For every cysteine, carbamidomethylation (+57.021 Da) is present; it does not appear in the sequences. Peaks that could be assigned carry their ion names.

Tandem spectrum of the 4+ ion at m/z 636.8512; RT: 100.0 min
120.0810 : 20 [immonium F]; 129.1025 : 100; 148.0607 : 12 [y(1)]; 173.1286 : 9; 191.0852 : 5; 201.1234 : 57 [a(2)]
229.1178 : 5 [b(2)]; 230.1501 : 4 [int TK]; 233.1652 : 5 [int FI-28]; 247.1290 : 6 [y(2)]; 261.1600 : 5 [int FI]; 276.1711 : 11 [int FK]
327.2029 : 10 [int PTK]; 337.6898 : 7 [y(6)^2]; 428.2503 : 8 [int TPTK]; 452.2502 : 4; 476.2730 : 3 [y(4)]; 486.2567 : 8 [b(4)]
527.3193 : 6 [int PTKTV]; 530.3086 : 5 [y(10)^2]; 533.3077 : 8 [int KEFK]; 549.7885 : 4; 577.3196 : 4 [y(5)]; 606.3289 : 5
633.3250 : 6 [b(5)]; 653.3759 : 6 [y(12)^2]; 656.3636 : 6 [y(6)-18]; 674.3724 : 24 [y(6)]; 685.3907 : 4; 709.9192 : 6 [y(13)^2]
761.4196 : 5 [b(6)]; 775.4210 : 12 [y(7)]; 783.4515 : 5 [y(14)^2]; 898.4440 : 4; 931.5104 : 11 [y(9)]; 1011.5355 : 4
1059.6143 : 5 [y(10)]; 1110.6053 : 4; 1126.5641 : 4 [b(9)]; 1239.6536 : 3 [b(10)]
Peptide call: DIKEFKSMFIVFKGVTPTKTVE
Est. probability: 0.99
Mods: none | Formula: C119H190N26O33S | Monoisotopic mass: 2543.3709 Da | Precursor error: +1.9 ppm | Matched intensity: 66% | Bonds covered: 15 of 21 | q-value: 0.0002 | Neutral mass: 2543.376 Da | Residues whose order the peaks leave open: D1-I2, K3-E4, S7-M8, V11-F12, G14-V15, K19-T20

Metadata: The enzyme used for digestion was Asp-N. Spectra were recorded on Orbitrap Exploris 480 using HCD fragmentation.